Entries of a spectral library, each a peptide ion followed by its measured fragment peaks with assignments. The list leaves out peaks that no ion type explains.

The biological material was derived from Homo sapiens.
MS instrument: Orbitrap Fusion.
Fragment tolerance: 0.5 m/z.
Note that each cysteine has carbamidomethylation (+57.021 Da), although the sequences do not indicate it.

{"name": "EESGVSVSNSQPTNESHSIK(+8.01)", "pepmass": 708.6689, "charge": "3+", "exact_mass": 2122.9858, "peakList": {"202.07": [0.108, "b(4)²⁺"],"231.04": [0.214, "a(2)"],"241.06": [0.111, "b(2)-H2O"],"259.08": [0.099, "b(2)"],"328.10": [0.105, "b(3)-H2O"],"355.15": [0.082, "y(3)"],"385.15": [0.170, "b(4)-H2O"],"475.24": [0.059, "y(4)-NH3"],"484.20": [0.069, "b(5)-H2O"],"492.30": [0.088, "y(4)"],"571.26": [0.058, "b(6)-H2O"],"579.36": [0.099, "y(5)"],"718.97": [0.072, "y(13)²⁺"],"812.09": [0.105, "y(15)²⁺"],"822.36": [0.081, "y(7)"],"923.41": [0.079, "y(8)"],"1002.45": [0.101, "y(9)-H2O"],"1020.47": [1.000, "y(9)"],"1021.46": [0.443, "y(9) isotope"],"1131.46": [0.084, "y(10)-NH3"],"1235.54": [0.080, "y(11)"],"1236.58": [0.070, "y(11) isotope"],"1436.55": [0.078, "y(13)"]}}
Estimated confidence: very strong

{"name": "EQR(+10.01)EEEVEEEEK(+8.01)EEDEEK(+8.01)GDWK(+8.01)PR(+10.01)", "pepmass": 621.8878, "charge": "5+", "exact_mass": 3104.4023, "peakList": {"185.12": [0.212, "y(1)"],"282.19": [0.630, "y(2)"],"388.91": [0.227, "y(6)²⁺"],"406.30": [0.264, "b(6)²⁺ or b(3)-H2O"],"418.32": [0.247, "y(3)"],"456.89": [0.349, "y(7)²⁺"],"521.51": [0.274, "y(8)²⁺ or b(12)³⁺"],"564.82": [0.426, "b(13)³⁺"],"604.30": [1.000, "y(4)"],"643.44": [0.190, "y(10)²⁺"],"664.28": [0.485, "b(5)-H2O"],"682.30": [0.308, "b(5)"],"707.95": [0.258, "y(11)²⁺"],"772.45": [0.463, "y(12)²⁺"],"776.39": [0.836, "y(6)"],"777.52": [0.518, "y(6) isotope"],"793.34": [0.861, "b(6)-H2O"],"794.31": [0.467, "b(6)-H2O isotope"],"811.34": [0.625, "b(6)"],"812.28": [0.277, "b(6) isotope"],"840.54": [0.311, "y(13)²⁺"],"846.42": [0.190, "b(13)²⁺"],"905.16": [0.205, "y(14)²⁺"],"912.43": [0.231, "y(7)"],"969.63": [0.226, "y(15)²⁺"]}}
Estimated confidence: very strong